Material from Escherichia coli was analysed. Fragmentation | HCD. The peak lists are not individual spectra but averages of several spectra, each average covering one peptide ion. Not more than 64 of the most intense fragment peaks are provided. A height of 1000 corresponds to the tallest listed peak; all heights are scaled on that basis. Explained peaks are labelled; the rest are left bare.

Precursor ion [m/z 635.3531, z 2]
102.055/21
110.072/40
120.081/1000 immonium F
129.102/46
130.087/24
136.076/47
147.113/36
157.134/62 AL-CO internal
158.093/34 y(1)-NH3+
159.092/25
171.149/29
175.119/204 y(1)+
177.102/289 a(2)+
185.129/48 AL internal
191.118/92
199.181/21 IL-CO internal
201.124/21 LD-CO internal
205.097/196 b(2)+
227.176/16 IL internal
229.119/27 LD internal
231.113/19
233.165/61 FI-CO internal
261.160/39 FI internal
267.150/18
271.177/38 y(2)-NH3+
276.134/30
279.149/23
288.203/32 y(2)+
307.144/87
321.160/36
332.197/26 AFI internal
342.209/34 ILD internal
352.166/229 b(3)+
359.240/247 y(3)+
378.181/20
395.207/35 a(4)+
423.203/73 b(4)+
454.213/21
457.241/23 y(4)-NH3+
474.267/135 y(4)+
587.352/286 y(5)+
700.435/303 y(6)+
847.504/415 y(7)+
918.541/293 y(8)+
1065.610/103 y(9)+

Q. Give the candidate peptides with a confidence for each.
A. GFFAFILDALR
Match probability: 99%

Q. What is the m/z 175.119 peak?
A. The ion at m/z 175.119 is y(1)+, corresponding to the last residue (R), charge 1+.

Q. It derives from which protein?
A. Acetylornithine deacetylase (argE, P23908), residues 115 to 125.

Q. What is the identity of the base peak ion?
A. The annotation at m/z 120.081 is immonium F, which stands for the immonium ion of phenylalanine.